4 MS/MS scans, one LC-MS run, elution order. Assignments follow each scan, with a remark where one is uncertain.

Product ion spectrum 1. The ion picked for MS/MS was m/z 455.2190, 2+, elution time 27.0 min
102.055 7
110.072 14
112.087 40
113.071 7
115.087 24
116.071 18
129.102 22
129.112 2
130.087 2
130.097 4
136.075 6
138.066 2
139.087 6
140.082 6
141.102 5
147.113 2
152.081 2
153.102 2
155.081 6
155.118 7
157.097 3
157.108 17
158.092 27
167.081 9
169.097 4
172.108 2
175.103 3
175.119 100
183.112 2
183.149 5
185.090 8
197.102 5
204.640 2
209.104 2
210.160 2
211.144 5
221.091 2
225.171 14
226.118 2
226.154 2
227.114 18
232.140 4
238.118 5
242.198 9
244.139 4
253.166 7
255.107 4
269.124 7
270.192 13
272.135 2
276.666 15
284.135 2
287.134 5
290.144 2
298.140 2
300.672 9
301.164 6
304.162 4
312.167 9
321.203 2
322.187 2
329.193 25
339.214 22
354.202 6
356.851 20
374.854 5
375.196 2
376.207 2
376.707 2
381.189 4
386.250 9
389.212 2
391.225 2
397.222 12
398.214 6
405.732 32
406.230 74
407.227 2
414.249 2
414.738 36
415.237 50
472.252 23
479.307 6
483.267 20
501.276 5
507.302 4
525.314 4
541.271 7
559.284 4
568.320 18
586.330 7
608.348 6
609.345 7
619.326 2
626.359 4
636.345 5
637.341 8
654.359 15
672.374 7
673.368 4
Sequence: SRGLS(ph)PGR [fairly high, 90%]
PTMs: phosphorylation on S5; Calculated mass: 908.4229 Da; Error: +0.6 ppm
Fragment assignments: {"112.087": "imm R-17", "129.112": "imm R", "157.108": "y1-18", "158.092": "y1-17", "175.119": "y1", "227.114": "b2-17", "232.140": "y2", "244.139": "b2", "284.135": "b3-17", "301.164": "b3", "312.167": "y3-17", "329.193": "y3", "386.250": "a4", "397.222": "b4-17", "398.214": "y4-98", "406.230": "prec-98^2", "414.249": "b4", "483.267": "b5-98", "568.320": "y6-98", "637.341": "b7-98"}

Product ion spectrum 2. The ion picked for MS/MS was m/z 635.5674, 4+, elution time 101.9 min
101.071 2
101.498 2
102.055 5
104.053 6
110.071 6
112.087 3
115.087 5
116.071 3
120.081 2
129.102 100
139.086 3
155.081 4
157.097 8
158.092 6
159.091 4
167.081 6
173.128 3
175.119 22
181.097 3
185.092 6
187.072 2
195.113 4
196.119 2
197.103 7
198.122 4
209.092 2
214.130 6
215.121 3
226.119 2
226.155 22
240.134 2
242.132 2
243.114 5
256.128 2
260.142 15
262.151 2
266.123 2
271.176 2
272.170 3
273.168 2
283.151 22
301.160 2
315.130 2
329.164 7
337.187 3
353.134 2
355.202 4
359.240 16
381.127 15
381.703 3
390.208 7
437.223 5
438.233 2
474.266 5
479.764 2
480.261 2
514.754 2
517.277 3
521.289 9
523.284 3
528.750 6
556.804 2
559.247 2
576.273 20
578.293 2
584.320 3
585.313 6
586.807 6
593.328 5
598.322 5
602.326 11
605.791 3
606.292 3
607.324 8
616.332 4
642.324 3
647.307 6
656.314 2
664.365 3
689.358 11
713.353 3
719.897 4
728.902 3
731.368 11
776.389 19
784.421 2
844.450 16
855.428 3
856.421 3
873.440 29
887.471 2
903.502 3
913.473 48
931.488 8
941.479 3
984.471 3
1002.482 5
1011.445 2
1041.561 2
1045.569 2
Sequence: GRS(ph)PPERPVPGTPKEPSLGEQSR at M+1 [fairly high, 90%]
PTMs: phosphorylation on S3; Calculated mass: 2537.2388 Da
Fragment assignments: {"101.071": "imm Q", "102.055": "imm E", "112.087": "imm R-17", "158.092": "y1-17", "175.119": "y1", "196.119": "b2-18", "197.103": "b2-17", "214.130": "b2", "256.128": "PGT internal", "262.151": "y2", "283.151": "b3-98", "315.130": "GEQ internal", "353.134": "a3", "381.127": "b3", "381.703": "b7-98^2", "390.208": "y3", "437.223": "y8^2", "479.764": "b9-98^2", "528.750": "b9^2", "556.804": "b11-98^2", "559.247": "y5-17", "576.273": "y5", "605.791": "b11^2", "606.292": "b11^2 iso1", "607.324": "b12-98^2", "647.307": "b12-18^2", "656.314": "b12^2", "689.358": "y6", "719.897": "b14-98^2", "776.389": "y7", "784.421": "b15-98^2", "855.428": "y8-18", "856.421": "y8-17", "873.440": "y8", "984.471": "y9-18", "1002.482": "y9"}

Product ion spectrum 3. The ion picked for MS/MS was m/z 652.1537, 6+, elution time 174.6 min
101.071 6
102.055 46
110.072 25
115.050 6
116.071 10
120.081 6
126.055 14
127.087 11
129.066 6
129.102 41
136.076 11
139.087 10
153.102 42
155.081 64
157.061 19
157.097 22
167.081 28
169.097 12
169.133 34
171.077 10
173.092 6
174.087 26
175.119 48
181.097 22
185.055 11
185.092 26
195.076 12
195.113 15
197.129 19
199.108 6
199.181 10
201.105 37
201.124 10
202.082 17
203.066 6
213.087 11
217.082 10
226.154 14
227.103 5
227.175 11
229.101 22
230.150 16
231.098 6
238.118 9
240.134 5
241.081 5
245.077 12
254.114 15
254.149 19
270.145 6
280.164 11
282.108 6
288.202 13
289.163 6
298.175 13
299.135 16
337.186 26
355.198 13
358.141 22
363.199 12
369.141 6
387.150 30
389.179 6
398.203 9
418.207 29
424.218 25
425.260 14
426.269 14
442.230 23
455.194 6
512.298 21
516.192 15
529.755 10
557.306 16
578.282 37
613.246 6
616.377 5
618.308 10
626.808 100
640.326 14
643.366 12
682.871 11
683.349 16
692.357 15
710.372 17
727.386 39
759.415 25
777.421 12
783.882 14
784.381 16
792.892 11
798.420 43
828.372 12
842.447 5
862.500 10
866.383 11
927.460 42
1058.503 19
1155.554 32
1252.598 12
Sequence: no peptide assigned

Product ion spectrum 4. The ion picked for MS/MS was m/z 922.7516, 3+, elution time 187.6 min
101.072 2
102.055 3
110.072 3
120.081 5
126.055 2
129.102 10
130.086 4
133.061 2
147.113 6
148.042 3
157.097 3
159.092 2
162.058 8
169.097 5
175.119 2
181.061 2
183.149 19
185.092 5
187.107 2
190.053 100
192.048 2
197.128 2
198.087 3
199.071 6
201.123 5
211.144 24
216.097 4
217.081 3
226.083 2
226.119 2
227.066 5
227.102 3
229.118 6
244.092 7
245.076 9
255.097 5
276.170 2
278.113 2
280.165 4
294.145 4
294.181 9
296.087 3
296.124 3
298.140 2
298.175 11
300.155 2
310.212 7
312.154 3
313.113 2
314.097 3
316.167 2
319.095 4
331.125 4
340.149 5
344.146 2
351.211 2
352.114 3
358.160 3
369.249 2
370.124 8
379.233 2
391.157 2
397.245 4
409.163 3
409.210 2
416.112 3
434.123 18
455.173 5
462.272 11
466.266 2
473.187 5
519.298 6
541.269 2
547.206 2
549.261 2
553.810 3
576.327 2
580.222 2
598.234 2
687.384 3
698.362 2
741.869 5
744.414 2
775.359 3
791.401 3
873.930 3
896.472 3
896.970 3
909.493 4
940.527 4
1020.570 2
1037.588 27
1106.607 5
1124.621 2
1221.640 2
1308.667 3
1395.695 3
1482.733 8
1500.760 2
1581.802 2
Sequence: (ac)-M(ox)EDLDQSPLVSSSDS(ph)PPRPQPAFK [fairly high, 90%]
PTMs: acetylation on the N-terminus, oxidation on M1 and phosphorylation on S15; Calculated mass: 2765.2255 Da; Error: +2.7 ppm
Fragment assignments: {"101.072": "imm Q", "102.055": "imm E", "120.081": "imm F", "129.102": "y1-18", "130.086": "y1-17", "147.113": "y1", "157.097": "SP-28 internal", "162.058": "a1", "169.097": "PA internal", "183.149": "PL-28 internal", "185.092": "SP internal", "187.107": "VS internal", "190.053": "b1", "198.087": "QS-18 internal", "201.123": "DL-28 internal", "211.144": "PL internal", "216.097": "QS internal", "217.081": "ED-28 internal", "226.119": "PQ internal", "227.066": "ED-18 internal", "229.118": "DL internal", "244.092": "DQ internal", "245.076": "ED internal", "255.097": "b2-64", "276.170": "y2-18", "280.165": "SPL-18 internal", "294.181": "y2", "298.175": "SPL internal", "310.212": "PLV internal", "313.113": "DQS-18 internal", "316.167": "PAF internal", "319.095": "b2", "331.125": "DQS internal", "340.149": "EDL-18 internal", "344.146": "DLD internal", "351.211": "PPR internal", "358.160": "EDL internal", "370.124": "b3-64", "397.245": "SPLV internal", "416.112": "b3-18", "434.123": "b3", "462.272": "y4", "473.187": "EDLD internal", "519.298": "y9^2", "547.206": "b4", "553.810": "y10-98^2", "576.327": "PPRPQ internal", "598.234": "b5-64", "687.384": "y6", "741.869": "y14-98^2", "791.401": "y15-98^2", "896.472": "y17-98^2", "896.970": "y17-98^2 iso1", "940.527": "y8", "1020.570": "y9-17", "1037.588": "y9", "1106.607": "y10-98", "1221.640": "y11-98", "1308.667": "y12-98", "1395.695": "y13-98", "1482.733": "y14-98", "1581.802": "y15-98"}

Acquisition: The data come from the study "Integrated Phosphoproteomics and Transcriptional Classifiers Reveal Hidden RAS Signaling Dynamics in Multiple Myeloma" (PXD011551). The sample originates from Homo sapiens. Sample conditions: health: multiple myeloma; strain: MM.1S; extract: phosphopeptide enrichment (Fe3+-IMAC). Digested with trypsin. Fragmentation by HCD; spectra measured on Q Exactive Plus.